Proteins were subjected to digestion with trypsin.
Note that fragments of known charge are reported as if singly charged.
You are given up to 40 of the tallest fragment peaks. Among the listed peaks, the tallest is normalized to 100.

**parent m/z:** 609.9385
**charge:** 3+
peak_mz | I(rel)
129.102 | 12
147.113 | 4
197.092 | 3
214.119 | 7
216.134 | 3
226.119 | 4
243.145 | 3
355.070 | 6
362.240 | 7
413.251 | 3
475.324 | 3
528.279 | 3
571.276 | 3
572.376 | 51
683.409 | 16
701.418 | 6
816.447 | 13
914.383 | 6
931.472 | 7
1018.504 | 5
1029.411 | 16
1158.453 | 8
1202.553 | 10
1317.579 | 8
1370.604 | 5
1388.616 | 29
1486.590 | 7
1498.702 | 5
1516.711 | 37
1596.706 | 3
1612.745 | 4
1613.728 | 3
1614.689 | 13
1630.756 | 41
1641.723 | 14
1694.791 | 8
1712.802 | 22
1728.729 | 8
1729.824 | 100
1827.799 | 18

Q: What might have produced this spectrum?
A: VNKADDS(ph)SDDEPLSKK
Est. probability: 0.90
Could also be: VNKADDSS(ph)DDEPLSKK - 0.10
The fragments leave the site open.

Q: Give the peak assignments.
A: {"147.113": "y1", "362.240": "y3", "475.324": "y4", "572.376": "y5", "701.418": "y6", "816.447": "y7", "931.472": "y8", "1018.504": "y9", "1486.590": "y13", "1614.689": "y14", "1728.729": "y15", "214.119": "b2", "413.251": "b4", "528.279": "b5", "129.102": "y1-H2O", "683.409": "y6-H2O", "1202.553": "y11-H3PO4", "1317.579": "y12-H3PO4", "1388.616": "y13-H3PO4", "1516.711": "y14-H3PO4", "1630.756": "y15-H3PO4", "197.092": "b2-NH3", "914.383": "b9-H3PO4", "1029.411": "b10-H3PO4", "1158.453": "b11-H3PO4", "1827.799": "precursor", "216.134": "int(SK)", "243.145": "int(NK)"}

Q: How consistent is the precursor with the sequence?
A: The calculated m/z comes out at 609.9384, for an error of +0.1 ppm.

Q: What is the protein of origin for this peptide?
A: DEK-C domain-containing protein (A0A913Y948), residues 344 to 359.

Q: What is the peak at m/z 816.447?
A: That peak, m/z 816.447, is y7: the last 7 residues (DEPLSKK), charge 1+.

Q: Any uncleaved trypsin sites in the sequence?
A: 2 missed, following K3 and K15.